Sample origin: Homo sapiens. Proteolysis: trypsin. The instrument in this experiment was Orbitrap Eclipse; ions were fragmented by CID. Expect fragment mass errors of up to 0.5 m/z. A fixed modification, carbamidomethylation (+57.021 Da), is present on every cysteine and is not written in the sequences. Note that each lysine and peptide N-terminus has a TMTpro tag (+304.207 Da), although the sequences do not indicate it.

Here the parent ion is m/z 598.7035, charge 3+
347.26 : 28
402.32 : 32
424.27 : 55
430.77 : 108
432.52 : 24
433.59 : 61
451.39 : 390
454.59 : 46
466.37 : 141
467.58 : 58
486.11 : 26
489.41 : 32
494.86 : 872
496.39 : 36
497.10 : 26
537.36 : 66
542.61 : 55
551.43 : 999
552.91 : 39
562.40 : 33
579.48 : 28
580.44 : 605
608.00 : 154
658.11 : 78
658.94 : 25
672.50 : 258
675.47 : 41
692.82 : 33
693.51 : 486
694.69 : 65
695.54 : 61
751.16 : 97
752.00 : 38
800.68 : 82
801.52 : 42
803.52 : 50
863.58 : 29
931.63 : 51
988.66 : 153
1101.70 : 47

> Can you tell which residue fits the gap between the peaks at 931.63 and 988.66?
The gap comes to 57.03. The residue that fits is glycine (G), residue mass 57.02.

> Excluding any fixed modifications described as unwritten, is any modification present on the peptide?
The answer is no.

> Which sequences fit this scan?
AINSLGAGIIEK - almost certain, 99%

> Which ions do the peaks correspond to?
347.26 (y3^2+); 430.77 (b6^2+); 432.52 (y5^2+); 451.39 (y1); 466.37 (b7^2+); 489.41 (b2); 494.86 (b8^2+); 496.39 (y7^2+); 551.43 (b9^2+); 552.91 (y8^2+); 562.40 (y2-H2O); 580.44 (y2); 608.00 (b10^2+); 672.50 (b4-H2O or b11^2+); 675.47 (y3-H2O); 693.51 (y3); 694.69 (y3 isotope); 803.52 (b5); 863.58 (y5); 931.63 (b7); 988.66 (b8); 1101.70 (b9)

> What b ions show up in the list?
b2, b5, b6, b7, b8, b9 and b10.

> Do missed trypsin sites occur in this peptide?
No site was missed.

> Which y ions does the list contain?
y1, y2, y3, y5, y7 and y8.

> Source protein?
Lysine-specific histone demethylase 2 (KDM1B, Q8NB78), residues 650 to 661.